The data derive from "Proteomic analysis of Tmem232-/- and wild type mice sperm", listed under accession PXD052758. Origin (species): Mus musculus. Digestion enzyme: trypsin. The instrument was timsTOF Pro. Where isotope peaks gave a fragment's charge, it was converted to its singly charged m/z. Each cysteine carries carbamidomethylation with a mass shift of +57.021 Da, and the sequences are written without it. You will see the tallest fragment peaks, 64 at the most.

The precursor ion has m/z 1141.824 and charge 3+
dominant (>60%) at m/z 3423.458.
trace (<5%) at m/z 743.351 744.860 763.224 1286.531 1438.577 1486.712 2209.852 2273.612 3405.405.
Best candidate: NCEEDDYTTWLAHSTDPGDYKDGCILGYK
Chance of being right: 0.60
Lower-ranked matches: anything else (0.40)
Annotation: 743.351 [y13++] | 763.224 [b6] | 3423.458 [precursor]